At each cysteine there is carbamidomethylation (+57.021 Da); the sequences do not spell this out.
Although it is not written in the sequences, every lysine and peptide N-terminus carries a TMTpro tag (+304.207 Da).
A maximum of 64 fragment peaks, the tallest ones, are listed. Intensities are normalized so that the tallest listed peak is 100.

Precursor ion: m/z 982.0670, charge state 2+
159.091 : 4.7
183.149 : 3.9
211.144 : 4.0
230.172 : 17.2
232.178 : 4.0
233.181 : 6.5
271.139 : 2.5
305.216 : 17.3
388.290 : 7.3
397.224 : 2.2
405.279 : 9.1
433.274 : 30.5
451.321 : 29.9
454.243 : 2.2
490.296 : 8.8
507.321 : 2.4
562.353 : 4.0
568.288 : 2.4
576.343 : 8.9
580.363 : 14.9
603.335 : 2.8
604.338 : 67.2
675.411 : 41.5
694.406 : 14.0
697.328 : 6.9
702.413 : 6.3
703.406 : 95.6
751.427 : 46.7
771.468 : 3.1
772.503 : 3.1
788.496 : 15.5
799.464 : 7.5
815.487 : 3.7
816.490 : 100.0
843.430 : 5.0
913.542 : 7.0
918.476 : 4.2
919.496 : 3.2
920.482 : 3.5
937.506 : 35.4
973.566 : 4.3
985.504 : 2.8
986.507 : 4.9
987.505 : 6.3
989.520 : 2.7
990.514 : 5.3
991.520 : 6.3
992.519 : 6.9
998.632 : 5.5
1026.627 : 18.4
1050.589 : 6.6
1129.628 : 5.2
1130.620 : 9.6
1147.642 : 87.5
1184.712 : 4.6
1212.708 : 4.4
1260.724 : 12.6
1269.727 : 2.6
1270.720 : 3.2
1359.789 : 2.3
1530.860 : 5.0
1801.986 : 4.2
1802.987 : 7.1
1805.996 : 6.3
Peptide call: QGNVLPLWGNEK
Est. probability: 0.99
Other possibilities: none
Modified residues: only the fixed ones
Formula: C77[13C]14H145N19[15N]4O24
Precursor error: +0.5 ppm
Share of listed intensity explained: 86%
Backbone bonds with an ion: 11 of 11
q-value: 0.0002
Organism: Homo sapiens
Observed mass: 1962.119 Da
Matched peaks:
816.490 → b5
703.406 → b4
1147.642 → y7
604.338 → b3
751.427 → y4
675.411 → a4
937.506 → y5
433.274 → b1
451.321 → y1
1026.627 → b7
305.216 → tag ion
788.496 → a5
580.363 → y2
694.406 → y3
1260.724 → y8
1130.620 → y7-17
405.279 → a1
576.343 → a3
490.296 → b2
799.464 → b5-17
913.542 → b6
697.328 → internal-PLWGNE
1050.589 → y6
998.632 → a7
1129.628 → y7-18
1530.860 → y11
159.091 → imm W
1184.712 → a8
1212.708 → b8
211.144 → internal-LP
562.353 → y2-18
183.149 → internal-LP-28
920.482 → y5-17
919.496 → y5-18
1270.720 → b9 iso1
1269.727 → b9
271.139 → internal-GNV
568.288 → internal-PLWGN
1359.789 → y9
397.224 → internal-PLW
454.243 → internal-PLWG

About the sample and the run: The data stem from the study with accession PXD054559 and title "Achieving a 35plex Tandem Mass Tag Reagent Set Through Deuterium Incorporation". The sample was obtained from Homo sapiens. Conditions of this sample: material: cells. Digestion enzyme: trypsin. These are HCD spectra.